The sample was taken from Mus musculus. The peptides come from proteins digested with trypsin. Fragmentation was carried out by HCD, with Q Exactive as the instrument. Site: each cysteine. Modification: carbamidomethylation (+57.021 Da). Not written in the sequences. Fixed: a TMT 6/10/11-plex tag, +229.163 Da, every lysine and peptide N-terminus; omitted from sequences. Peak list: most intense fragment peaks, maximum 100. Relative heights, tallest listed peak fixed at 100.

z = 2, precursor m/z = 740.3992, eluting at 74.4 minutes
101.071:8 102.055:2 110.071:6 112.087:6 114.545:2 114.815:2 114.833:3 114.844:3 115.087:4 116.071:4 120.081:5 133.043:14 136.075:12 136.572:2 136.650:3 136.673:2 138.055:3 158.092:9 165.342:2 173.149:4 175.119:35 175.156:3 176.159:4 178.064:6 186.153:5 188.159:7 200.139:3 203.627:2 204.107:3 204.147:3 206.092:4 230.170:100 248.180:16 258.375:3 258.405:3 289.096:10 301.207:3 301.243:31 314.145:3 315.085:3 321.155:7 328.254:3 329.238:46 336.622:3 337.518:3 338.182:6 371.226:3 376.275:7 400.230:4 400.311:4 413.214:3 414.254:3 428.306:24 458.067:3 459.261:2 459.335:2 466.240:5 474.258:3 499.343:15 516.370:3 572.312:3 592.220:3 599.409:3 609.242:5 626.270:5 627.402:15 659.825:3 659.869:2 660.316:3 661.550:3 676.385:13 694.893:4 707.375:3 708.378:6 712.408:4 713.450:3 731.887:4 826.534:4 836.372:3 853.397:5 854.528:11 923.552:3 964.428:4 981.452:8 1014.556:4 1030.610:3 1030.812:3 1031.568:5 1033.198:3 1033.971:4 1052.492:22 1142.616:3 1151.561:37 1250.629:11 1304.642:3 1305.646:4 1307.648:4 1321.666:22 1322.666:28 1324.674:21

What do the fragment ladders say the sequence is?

A precursor at m/z 740.3992 with charge 2+ means a neutral mass of 1478.784 Da.

For the y series, read from the C-terminus and start from water plus a proton (19.018):
y1 175.119: +156.101 = R
y2 338.182: +163.063 = Y
y3 466.240: +128.058 = Q
y4 626.270: +160.030 = C(+57.02)
y6 853.397: +227.127 = possibly A + R, or L/I + N, or Q + V (order not shown)
y7 981.452: +128.055 = Q
y8 1052.492: +71.040 = A
y9 1151.561: +99.069 = V
Whole peptide (MH+) minus the last y ion: 328.23 = V with the terminal +229.16

b series read N-terminus first; origin at a proton (1.007):
b1 329.238: +328.231 = V with the terminal +229.16
b2 428.306: +99.068 = V
b3 499.343: +71.037 = A
b4 627.402: +128.059 = Q
b6 854.528: +227.126 = possibly A + R, or L/I + N, or Q + V (order not shown)
b7 1014.556: +160.028 = C(+57.02)
b8 1142.616: +128.060 = Q
Remaining mass between the last b ion and MH+ - H2O: 319.16 = possibly R + Y (order not shown)

From these steps alone: VVAQ[227.126]CQYR.

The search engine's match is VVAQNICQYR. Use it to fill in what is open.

The gap of 227.126 is NI, calculated 227.127.
The whole peptide comes to 1478.787 Da, against 1478.784 measured.

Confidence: almost certain
Marked peaks: 175.12 y1, 338.18 y2, 466.24 y3, 626.27 y4, 853.40 y6, 981.45 y7, 1052.49 y8, 1151.56 y9, 329.24 b1, 428.31 b2, 499.34 b3, 627.40 b4, 854.53 b6, 1014.56 b7, 1142.62 b8, 158.09 y1-NH3, 321.16 y2-NH3, 609.24 y4-NH3, 836.37 y6-NH3, 964.43 y7-NH3, 301.24 a1, 400.31 a2, 599.41 a4, 826.53 a6, 731.89 precursor-NH3++, 289.10 CQ internal, 314.15 AQN internal, 413.21 VAQN internal, 101.07 imm Q, 112.09 imm R-NH3, 133.04 imm C(cam), 136.08 imm Y, 230.17 cleaved tag